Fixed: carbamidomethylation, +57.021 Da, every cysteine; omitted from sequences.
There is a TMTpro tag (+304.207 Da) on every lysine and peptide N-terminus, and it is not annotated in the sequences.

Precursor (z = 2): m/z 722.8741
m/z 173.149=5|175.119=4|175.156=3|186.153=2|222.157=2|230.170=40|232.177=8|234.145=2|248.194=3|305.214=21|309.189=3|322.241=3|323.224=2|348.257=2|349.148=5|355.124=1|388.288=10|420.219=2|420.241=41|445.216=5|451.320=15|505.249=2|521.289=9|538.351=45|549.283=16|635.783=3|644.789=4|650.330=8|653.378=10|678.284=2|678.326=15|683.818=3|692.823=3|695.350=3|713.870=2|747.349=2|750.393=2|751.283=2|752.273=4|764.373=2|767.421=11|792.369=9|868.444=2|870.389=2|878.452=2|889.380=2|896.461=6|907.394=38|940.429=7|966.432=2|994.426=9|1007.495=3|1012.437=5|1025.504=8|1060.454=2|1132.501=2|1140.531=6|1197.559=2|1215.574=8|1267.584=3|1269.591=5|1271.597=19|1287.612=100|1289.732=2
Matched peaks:
mz,ion
451.32,y1
538.35,y2
653.38,y3
767.42,y4
896.46,y5
1025.50,y6
420.24,b1
549.28,b2
678.33,b3
792.37,b4
907.39,b5
994.43,b6
750.39,y4-NH3
878.45,y5-H2O
1007.50,y6-H2O
889.38,b5-H2O
521.29,a2
650.33,a3
764.37,a4
966.43,a6
713.87,precursor-H2O++
305.21,tag ion
Best candidate: DEENDSK
ID confidence: confident
Elemental formula: C47[13C]14H99N11[15N]4O24 | Error: -0.1 ppm | Explained intensity: 48% | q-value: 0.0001 | Taxon: Mus musculus | Precursor neutral mass: 1443.734 Da | Order taken from the database: none

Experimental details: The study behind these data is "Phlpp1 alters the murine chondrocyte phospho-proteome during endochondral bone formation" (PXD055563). Sample source (organism): Mus musculus. The sample: material: chondrocytes; extract: total protein (unenriched); fraction: 08. The protease here was trypsin. Instrument | Orbitrap Fusion Lumos.